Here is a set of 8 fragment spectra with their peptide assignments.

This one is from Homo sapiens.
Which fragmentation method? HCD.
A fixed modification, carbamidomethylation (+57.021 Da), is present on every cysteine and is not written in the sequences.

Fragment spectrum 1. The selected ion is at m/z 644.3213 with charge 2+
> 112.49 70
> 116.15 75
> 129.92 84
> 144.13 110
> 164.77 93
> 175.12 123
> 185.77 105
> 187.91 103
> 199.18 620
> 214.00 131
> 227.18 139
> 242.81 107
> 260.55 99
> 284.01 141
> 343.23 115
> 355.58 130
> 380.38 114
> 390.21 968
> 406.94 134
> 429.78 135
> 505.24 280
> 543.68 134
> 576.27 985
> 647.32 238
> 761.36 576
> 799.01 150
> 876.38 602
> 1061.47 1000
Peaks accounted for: 175.12 [y1] | 390.21 [y3] | 505.24 [y4] | 576.27 [y5] | 647.32 [y6] | 761.36 [y7] | 876.38 [y8] | 1061.47 [y10] | 227.18 [b2] | 199.18 [a2]
Likeliest peptide: ILGQDNAADQSR
Confidence in the match: near certain
Lower-ranked matches: nothing close
Error: +5.1 ppm | Taxon: Homo sapiens

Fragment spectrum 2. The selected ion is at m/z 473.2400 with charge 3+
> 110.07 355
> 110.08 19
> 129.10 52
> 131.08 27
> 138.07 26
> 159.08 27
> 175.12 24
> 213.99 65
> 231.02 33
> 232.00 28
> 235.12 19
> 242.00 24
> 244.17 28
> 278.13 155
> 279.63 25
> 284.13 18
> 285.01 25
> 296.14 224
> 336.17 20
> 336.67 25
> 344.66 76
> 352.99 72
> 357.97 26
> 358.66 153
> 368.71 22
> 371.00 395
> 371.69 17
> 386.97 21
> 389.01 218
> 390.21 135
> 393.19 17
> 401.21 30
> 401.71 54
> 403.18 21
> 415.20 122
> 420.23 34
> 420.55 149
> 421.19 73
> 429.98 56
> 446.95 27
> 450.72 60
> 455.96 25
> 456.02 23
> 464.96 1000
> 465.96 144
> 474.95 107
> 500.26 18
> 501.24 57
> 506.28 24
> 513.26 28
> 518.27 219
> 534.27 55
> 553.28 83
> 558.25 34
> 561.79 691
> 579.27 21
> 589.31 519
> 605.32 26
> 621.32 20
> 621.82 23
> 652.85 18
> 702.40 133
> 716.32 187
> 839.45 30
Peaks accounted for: 175.12 [y1] | 390.21 [y4] | 518.27 [y5] | 589.31 [y6] | 702.40 [y7] | 839.45 [y8] | 420.23 [y8^2] | 513.26 [y10^2] | 561.79 [y11^2] | 420.55 [y12^3] | 159.08 [b2] | 296.14 [b3] | 393.19 [b4] | 716.32 [b7] | 358.66 [b7^2] | 415.20 [b8^2] | 450.72 [b9^2] | 500.26 [y5-H2O] | 501.24 [y5-NH3] | 553.28 [y11-NH3^2] | 621.32 [y12-H2O^2] | 278.13 [b3-H2O] | 131.08 [a2] | 235.12 [internal HP] | 284.13 [internal PGE] | 421.19 [internal HPGE] | 534.27 [internal PGEHL] | 110.07 [Imm-H] | 621.82 [y12-H2O^2 13C]
Likeliest peptide: SAHPGEHLAQGASR
Confidence in the match: near certain
Lower-ranked matches: nothing close
Error: +8.7 ppm | Taxon: Homo sapiens

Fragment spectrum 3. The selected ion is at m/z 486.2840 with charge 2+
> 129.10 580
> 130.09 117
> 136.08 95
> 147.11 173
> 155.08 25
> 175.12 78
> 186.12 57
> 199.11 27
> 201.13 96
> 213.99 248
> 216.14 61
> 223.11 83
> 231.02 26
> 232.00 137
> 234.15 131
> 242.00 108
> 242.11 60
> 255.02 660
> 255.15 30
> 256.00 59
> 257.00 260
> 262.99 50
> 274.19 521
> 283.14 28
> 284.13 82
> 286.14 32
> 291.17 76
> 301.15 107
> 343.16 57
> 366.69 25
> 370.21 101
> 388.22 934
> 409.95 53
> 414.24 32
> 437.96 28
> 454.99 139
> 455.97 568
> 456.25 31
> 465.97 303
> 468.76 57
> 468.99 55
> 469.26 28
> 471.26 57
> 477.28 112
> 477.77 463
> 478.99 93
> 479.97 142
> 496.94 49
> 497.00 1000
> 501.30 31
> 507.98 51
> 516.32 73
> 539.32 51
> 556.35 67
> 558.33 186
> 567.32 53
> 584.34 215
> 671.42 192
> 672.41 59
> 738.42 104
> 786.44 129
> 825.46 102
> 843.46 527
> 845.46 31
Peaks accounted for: 147.11 [y1] | 234.15 [y2] | 291.17 [y3] | 388.22 [y4] | 501.30 [y5] | 558.33 [y6] | 671.42 [y7] | 786.44 [y8] | 843.46 [y9] | 186.12 [b2] | 301.15 [b3] | 414.24 [b4] | 471.26 [b5] | 584.34 [b6] | 738.42 [b8] | 825.46 [b9] | 129.10 [y1-H2O] | 130.09 [y1-NH3] | 216.14 [y2-H2O] | 370.21 [y4-H2O] | 283.14 [b3-H2O] | 284.13 [b3-NH3] | 567.32 [b6-NH3] | 556.35 [a6] | 477.28 [parent-H2O^2] | 477.77 [parent-NH3^2] | 242.11 [internal PGS] | 286.14 [internal GDL] | 343.16 [internal GDLG]
Likeliest peptide: KGDLGLPGSK
Confidence in the match: near certain
Lower-ranked matches: nothing close
Error: +8.9 ppm | Taxon: Homo sapiens

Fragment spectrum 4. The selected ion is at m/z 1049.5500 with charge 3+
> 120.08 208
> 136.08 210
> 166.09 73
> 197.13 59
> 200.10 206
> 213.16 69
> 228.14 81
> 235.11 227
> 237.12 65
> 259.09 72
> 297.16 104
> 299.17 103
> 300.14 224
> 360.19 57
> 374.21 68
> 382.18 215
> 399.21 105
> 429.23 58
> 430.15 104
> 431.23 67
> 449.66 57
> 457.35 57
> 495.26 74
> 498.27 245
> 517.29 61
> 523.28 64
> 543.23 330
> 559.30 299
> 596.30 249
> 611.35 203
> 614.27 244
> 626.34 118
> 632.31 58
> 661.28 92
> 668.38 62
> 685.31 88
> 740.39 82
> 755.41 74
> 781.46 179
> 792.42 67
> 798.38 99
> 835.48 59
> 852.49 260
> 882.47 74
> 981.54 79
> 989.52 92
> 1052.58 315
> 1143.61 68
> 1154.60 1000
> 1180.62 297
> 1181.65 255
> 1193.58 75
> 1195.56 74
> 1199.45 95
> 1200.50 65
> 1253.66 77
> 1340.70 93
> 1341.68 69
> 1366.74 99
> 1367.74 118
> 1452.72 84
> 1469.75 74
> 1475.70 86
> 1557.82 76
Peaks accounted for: 166.09 [y1] | 237.12 [y2] | 596.30 [y5] | 792.42 [y7] | 1154.60 [y11] | 1253.66 [y12] | 1340.70 [y13] | 1469.75 [y14] | 200.10 [b2] | 299.17 [b3] | 498.27 [b5] | 611.35 [b6] | 668.38 [b7] | 781.46 [b8] | 852.49 [b9] | 981.54 [b10] | 1052.58 [b11] | 1180.62 [b12] | 382.18 [y3-H2O] | 1452.72 [y14-NH3] | 835.48 [b9-NH3] | 197.13 [internal VP] | 228.14 [internal QV] | 235.11 [internal YA] | 297.16 [internal AQP] | 300.14 [internal PMA] | 360.19 [internal PVY] | 399.21 [internal PMAV] | 431.23 [internal PVYA] | 559.30 [internal PGAHPV] | 120.08 [Imm-F] | 136.08 [Imm-Y]
Likeliest peptide: AQVQALGLAEAQPMAVVQ(deam)SVPGAHPVPVYAF
Confidence in the match: very likely
Lower-ranked matches: nothing close
Error: +0.4 ppm | Taxon: Homo sapiens

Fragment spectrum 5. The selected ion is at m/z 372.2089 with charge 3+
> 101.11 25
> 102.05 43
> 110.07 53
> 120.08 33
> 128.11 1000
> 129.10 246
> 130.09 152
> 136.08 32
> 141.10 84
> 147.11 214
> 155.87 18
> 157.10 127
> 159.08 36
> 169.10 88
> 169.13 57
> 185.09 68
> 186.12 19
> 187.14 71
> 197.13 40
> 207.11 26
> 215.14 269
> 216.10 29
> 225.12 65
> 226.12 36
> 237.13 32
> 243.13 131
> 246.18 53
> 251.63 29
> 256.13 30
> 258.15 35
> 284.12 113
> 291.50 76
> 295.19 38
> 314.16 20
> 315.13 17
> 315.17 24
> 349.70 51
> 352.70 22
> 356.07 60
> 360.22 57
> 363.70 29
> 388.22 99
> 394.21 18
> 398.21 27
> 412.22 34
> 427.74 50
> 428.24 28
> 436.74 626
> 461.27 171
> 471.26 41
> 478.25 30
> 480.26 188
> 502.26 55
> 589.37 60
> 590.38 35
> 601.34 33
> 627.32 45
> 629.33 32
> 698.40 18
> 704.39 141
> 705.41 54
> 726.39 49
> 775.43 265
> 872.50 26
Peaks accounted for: 147.11 [y1] | 246.18 [y2] | 360.22 [y3] | 461.27 [y4] | 589.37 [y5] | 295.19 [y5^2] | 704.39 [y6] | 352.70 [y6^2] | 775.43 [y7] | 388.22 [y7^2] | 872.50 [y8] | 436.74 [y8^2] | 291.50 [y8^3] | 480.26 [y9^2] | 243.13 [b2] | 129.10 [y1-H2O] | 130.09 [y1-NH3] | 427.74 [y8-H2O^2] | 428.24 [y8-NH3^2] | 471.26 [y9-H2O^2] | 225.12 [b2-H2O] | 128.11 [a1] | 215.14 [a2] | 141.10 [internal PA-CO] | 157.10 [internal SP-CO] | 169.10 [internal PA] | 185.09 [internal SP] | 216.10 [internal TN] | 256.13 [internal SPA] | 284.12 [internal PAD] | 315.17 [internal ADK] | 101.11 [Imm-K]
Likeliest peptide: (ac)-LSPADKTNVK
Confidence in the match: near certain
Lower-ranked matches: nothing close
Error: +1.7 ppm | Taxon: Homo sapiens

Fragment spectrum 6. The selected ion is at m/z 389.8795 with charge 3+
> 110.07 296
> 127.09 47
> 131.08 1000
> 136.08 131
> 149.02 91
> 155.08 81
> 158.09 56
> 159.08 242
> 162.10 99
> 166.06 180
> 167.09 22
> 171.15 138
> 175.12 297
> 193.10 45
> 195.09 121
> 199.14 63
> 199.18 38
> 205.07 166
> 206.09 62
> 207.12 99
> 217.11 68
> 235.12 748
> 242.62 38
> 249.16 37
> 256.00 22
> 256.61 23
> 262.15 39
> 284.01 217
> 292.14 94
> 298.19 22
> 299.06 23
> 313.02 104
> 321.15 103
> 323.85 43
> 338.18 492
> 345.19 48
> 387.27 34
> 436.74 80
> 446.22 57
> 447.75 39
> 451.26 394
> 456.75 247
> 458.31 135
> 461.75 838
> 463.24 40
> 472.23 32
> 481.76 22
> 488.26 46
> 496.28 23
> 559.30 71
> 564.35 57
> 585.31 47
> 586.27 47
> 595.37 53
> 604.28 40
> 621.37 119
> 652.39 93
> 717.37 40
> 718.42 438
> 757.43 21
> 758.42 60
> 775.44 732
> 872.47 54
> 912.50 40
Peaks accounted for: 175.12 [y1] | 338.18 [y2] | 451.26 [y3] | 564.35 [y4] | 621.37 [y5] | 718.42 [y6] | 775.44 [y7] | 912.50 [y8] | 456.75 [y8^2] | 159.08 [b2] | 604.28 [b7] | 717.37 [b8] | 158.09 [y1-NH3] | 321.15 [y2-NH3] | 586.27 [b7-H2O] | 131.08 [a2] | 127.09 [internal GP-CO] | 155.08 [internal GP] | 167.09 [internal HG-CO] | 195.09 [internal HG] | 207.12 [internal PH-CO] | 235.12 [internal PH] | 292.14 [internal PHG] | 446.22 [internal PHGPG] | 559.30 [internal PHGPGL] | 110.07 [Imm-H] | 136.08 [Imm-Y]
Likeliest peptide: SAPHGPGLIYR
Confidence in the match: near certain
Lower-ranked matches: nothing close
Error: -2.5 ppm | Taxon: Homo sapiens

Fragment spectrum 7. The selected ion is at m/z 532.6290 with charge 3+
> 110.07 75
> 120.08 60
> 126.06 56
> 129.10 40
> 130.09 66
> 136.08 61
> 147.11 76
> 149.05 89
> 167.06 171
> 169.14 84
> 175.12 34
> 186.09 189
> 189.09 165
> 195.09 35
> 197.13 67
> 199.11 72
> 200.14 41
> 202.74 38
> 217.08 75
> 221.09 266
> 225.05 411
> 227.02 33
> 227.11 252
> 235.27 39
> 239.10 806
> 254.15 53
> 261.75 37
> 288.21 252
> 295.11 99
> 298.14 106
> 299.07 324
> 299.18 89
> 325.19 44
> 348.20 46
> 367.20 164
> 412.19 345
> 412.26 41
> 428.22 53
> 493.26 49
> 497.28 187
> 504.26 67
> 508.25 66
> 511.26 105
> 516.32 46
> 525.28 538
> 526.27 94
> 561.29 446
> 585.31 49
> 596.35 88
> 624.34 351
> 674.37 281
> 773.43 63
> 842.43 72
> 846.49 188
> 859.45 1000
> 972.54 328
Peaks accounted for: 147.11 [y1] | 367.20 [y3] | 504.26 [y4] | 561.29 [y5] | 674.37 [y6] | 859.45 [y8] | 972.54 [y9] | 197.13 [b2] | 511.26 [b5] | 624.34 [b6] | 129.10 [y1-H2O] | 130.09 [y1-NH3] | 842.43 [y8-NH3] | 169.14 [a2] | 596.35 [a6] | 298.14 [internal PEA] | 299.18 [internal ANI] | 412.19 [internal PEAN] | 412.26 [internal ANIL] | 428.22 [internal EANI] | 525.28 [internal PEANI] | 110.07 [Imm-H] | 136.08 [Imm-Y]
Likeliest peptide: VPEANILGQIGHGYK
Confidence in the match: very likely
Lower-ranked matches: nothing close
Error: +11.5 ppm

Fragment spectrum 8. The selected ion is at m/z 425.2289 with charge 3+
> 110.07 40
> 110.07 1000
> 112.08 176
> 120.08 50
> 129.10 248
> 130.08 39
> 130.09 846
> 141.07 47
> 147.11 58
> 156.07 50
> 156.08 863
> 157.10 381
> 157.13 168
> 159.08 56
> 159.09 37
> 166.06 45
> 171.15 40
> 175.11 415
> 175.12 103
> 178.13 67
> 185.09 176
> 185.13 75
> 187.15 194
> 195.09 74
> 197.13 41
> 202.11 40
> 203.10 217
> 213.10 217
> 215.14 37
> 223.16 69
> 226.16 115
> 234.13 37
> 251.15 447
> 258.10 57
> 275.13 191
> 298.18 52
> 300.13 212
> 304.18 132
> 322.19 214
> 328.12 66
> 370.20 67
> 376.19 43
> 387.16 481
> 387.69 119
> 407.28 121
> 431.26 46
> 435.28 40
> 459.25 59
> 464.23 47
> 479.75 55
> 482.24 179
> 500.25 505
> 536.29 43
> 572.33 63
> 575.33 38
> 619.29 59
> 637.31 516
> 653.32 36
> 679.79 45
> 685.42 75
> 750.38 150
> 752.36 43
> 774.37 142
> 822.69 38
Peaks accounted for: 156.08 [y1] | 213.10 [y2] | 300.13 [y3] | 387.16 [y4] | 500.25 [y5] | 637.31 [y6] | 774.37 [y7] | 387.69 [y7^2] | 479.75 [y9^2] | 536.29 [y10^2] | 203.10 [b2] | 195.09 [y2-H2O] | 482.24 [y5-H2O] | 619.29 [y6-H2O] | 185.09 [b2-H2O] | 298.18 [b3-H2O] | 175.11 [a2] | 157.13 [internal LA-CO] | 185.13 [internal LA] | 187.15 [internal TL-CO] | 197.13 [internal TL-H2O] | 215.14 [internal TL] | 223.16 [internal LH-CO] | 251.15 [internal LH] | 275.13 [internal HH] | 322.19 [internal ALH] | 435.28 [internal LALH] | 459.25 [internal ALHH] | 110.07 [Imm-H]
Likeliest peptide: TTLALHHLSSGH
Confidence in the match: near certain
Lower-ranked matches: nothing close
Error: +5.8 ppm | Taxon: Homo sapiens